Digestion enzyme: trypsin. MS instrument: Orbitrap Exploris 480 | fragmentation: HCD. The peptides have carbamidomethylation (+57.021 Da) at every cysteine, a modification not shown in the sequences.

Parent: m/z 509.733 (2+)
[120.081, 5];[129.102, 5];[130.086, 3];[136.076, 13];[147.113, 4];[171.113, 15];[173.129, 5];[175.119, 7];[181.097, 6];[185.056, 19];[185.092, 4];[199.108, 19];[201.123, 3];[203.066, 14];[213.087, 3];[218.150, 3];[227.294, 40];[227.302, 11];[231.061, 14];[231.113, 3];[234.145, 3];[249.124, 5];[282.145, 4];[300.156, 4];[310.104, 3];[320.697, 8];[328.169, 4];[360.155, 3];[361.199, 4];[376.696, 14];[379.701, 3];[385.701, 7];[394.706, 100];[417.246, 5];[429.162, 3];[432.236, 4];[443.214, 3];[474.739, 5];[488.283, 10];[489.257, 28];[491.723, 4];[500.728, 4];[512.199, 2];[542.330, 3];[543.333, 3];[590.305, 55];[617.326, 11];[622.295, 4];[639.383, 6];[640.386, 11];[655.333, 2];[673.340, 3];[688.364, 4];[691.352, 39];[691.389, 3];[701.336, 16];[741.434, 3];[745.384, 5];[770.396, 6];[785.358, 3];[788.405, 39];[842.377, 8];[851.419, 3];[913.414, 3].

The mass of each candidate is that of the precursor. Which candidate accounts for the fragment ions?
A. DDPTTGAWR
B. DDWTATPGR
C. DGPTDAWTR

Best fit: A
The number of matched b and y ions is 10 for A, 4 for B and 1 for C.

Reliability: 0.99
Annotation:
175.119  y1
361.199  y2
432.236  y3
489.257  y4
590.305  y5
691.352  y6
788.405  y7
394.706  y7^2
231.061  b2
429.162  b4
673.340  y6-H2O
770.396  y7-H2O
385.701  y7-H2O^2
443.214  y8-H2O^2
310.104  b3-H2O
512.199  b5-H2O
203.066  a2
500.728  p-H2O^2
171.113  internal PT-CO
181.097  internal PT-H2O
185.092  internal DP-CO
199.108  internal PT
213.087  internal DP
282.145  internal PTT-H2O
300.156  internal PTT